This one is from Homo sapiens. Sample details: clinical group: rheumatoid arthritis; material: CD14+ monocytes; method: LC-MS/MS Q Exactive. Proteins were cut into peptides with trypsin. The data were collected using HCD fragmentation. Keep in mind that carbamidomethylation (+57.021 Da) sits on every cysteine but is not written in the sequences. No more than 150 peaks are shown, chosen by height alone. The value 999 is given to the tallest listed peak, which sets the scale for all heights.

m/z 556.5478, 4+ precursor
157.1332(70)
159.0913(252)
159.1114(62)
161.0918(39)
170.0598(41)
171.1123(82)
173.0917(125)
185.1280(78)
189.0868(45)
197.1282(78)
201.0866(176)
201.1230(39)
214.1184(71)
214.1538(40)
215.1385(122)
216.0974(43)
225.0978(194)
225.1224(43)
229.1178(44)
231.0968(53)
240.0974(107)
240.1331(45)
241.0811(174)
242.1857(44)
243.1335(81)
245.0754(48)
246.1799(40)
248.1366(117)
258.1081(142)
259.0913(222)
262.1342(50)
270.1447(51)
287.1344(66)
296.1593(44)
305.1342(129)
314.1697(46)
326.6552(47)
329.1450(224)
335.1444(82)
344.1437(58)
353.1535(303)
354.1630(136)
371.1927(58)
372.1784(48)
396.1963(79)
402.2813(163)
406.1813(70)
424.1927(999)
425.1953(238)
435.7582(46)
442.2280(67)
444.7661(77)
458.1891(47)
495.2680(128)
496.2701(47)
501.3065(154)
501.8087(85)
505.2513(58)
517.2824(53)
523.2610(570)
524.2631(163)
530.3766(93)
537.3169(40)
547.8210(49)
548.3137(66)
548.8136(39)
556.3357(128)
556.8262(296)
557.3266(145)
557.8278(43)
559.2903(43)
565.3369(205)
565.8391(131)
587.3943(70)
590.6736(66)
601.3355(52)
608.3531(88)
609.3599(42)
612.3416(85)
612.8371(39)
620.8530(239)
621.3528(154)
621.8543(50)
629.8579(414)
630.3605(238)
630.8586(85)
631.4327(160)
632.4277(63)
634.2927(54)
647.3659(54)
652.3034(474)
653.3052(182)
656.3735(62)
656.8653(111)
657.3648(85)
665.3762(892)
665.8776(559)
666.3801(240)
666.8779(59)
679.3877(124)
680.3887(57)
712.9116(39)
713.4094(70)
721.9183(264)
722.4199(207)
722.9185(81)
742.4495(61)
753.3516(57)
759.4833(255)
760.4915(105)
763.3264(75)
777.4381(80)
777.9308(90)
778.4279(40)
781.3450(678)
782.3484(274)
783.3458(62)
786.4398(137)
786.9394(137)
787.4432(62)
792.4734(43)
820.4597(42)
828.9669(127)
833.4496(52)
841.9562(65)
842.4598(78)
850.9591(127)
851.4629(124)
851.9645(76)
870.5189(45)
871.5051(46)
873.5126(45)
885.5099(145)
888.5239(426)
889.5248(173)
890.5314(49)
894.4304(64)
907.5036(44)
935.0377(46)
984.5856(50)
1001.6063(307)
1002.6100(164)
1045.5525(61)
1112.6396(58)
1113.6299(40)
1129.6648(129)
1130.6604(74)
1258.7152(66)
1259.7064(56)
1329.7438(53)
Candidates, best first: {"HSQAVEELAEQLEQTKRVK": "99%"}
Formula: C94H159N29O33
Calculated mass: 2222.1655 Da
Mass error: -1.5 ppm
Backbone bonds with an ion: 15 of 18
Protein match: Myosin-9 (MYH9, P35579)
Organism: Homo sapiens
Measured neutral mass: 2222.162 Da
Identified fragments: internal-LA-CO at 157.1332; internal-AV at 171.1123; internal-AE-CO at 173.0917; internal-LA at 185.1280; internal-AE at 201.0866; internal-VE-CO at 201.1230; internal-EL-CO at 215.1385; internal-SQ at 216.0974; b2 at 225.0978; internal-EL-H2O at 225.1224; internal-VE at 229.1178; internal-EE-CO at 231.0968; internal-EQ-H2O at 240.0974; internal-EE-H2O at 241.0811; internal-EL at 243.1335; y2 at 246.1799; internal-EQ at 258.1081; internal-EE at 259.0913; b5^2+ at 262.1342; internal-SQA at 287.1344; internal-ELA-H2O at 296.1593; internal-ELA at 314.1697; b6^2+ at 326.6552; internal-AEQ at 329.1450; b3-H2O at 335.1444; b3 at 353.1535; internal-EEL-H2O at 354.1630; internal-EQL at 371.1927; internal-EEL at 372.1784; a4 at 396.1963; y3 at 402.2813; b4-H2O at 406.1813; b4 at 424.1927; b4 iso1 at 425.1953; y7-H2O^2+ at 435.7582; internal-LAEQ at 442.2280; y7^2+ at 444.7661; a5 at 495.2680; a5 iso1 at 496.2701; y8^2+ at 501.3065; y8^2+ iso1 at 501.8087; b5-H2O at 505.2513; b5 at 523.2610; b5 iso1 at 524.2631; y4 at 530.3766; y9^2+ at 565.3369; y9^2+ iso1 at 565.8391; y10-H2O^2+ at 620.8530; y10-H2O^2+ iso1 at 621.3528; y10-H2O^2+ iso2 at 621.8543; y10^2+ at 629.8579; y10^2+ iso1 at 630.3605; y10^2+ iso2 at 630.8586; b6-H2O at 634.2927; b6 at 652.3034; b6 iso1 at 653.3052; y11-H2O^2+ at 656.3735; y11-NH3^2+ at 656.8653; y11-NH3^2+ iso1 at 657.3648; y11^2+ at 665.3762; y11^2+ iso1 at 665.8776; y11^2+ iso2 at 666.3801; y11^2+ iso3 at 666.8779; y12-H2O^2+ at 712.9116; y12-NH3^2+ at 713.4094; y12^2+ at 721.9183; y12^2+ iso1 at 722.4199; y12^2+ iso2 at 722.9185; y6-NH3 at 742.4495; a7 at 753.3516; y6 at 759.4833; y6 iso1 at 760.4915; y13-H2O^2+ at 777.4381; y13-NH3^2+ at 777.9308; y13-NH3^2+ iso1 at 778.4279; b7 at 781.3450; b7 iso1 at 782.3484; b7 iso2 at 783.3458; y13^2+ at 786.4398; y13^2+ iso1 at 786.9394; y13^2+ iso2 at 787.4432; y14-H2O^2+ at 841.9562; y14-H2O^2+ iso1 at 842.4598; y14^2+ at 850.9591; y14^2+ iso1 at 851.4629; y14^2+ iso2 at 851.9645; y7-H2O at 870.5189; y7-NH3 at 871.5051; y7 at 888.5239; y7 iso1 at 889.5248; y7 iso2 at 890.5314; b8 at 894.4304; y8-NH3 at 984.5856; y8 at 1001.6063; y8 iso1 at 1002.6100; y9-NH3 at 1112.6396; y9 at 1129.6648; y9 iso1 at 1130.6604; y10 at 1258.7152; y11 at 1329.7438